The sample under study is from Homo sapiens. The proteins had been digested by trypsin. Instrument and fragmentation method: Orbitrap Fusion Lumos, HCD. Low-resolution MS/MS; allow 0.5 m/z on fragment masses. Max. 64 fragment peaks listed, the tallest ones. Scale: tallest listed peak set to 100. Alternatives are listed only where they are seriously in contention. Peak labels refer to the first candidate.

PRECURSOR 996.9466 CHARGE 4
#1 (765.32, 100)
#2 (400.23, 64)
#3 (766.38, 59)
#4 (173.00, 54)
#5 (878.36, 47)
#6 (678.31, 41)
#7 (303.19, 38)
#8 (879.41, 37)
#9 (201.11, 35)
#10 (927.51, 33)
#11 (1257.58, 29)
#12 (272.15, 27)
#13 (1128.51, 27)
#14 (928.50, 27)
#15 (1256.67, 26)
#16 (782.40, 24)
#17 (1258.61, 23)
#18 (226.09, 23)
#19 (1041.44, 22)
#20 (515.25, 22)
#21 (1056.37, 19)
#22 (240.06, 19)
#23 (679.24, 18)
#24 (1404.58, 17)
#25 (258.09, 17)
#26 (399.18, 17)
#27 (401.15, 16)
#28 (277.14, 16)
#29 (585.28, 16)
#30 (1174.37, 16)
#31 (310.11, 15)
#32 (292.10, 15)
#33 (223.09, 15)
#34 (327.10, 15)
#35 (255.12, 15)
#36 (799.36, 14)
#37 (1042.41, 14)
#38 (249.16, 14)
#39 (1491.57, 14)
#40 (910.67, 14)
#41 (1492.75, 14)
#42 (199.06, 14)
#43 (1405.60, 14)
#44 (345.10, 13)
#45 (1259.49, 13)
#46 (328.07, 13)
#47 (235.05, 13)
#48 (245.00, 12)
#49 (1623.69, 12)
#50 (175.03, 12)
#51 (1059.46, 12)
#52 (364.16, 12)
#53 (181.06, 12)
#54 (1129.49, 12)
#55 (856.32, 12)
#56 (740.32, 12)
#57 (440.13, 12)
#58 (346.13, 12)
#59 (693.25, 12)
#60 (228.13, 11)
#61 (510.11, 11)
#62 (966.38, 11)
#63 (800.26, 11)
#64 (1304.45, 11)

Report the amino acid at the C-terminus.
R, arginine.

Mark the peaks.
y1 +R at 175.03; y2 +P at 272.15; y3 +Q at 400.23; y4 +D at 515.25; y5 +Y at 678.31; y6 +S at 765.32; y7 +L at 878.36; y8 +Y at 1041.44; y9 +S at 1128.51; y10 +E at 1257.58; y11 +F at 1404.58; y12 +S at 1491.57; b2 +SL at 201.11; b3 +G at 258.09; b4 +S at 345.10; b8 at 782.40; b12 at 1256.67; y2-NH3 at 255.12; b3-H2O at 240.06; b4-H2O at 327.10; a2 or b4 2+ at 173.00; b5-H2O or y7 2+ at 440.13; y3 isotope at 401.15; y5 isotope at 679.24; y6 isotope at 766.38; y8 isotope at 1042.41; y9 isotope at 1129.49; y10 isotope at 1258.61; y11 isotope at 1405.60; y12 isotope at 1492.75

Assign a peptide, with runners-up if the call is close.
SLGSLPKVEETDMEDEFEQPTMSFESYLSYDQPR
Confidence: 0.99

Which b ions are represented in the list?
b2, b3, b4, b8 and b12.

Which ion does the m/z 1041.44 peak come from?
m/z 1041.44 corresponds to y8, i.e. the last 8 residues (YLSYDQPR), charge 1+.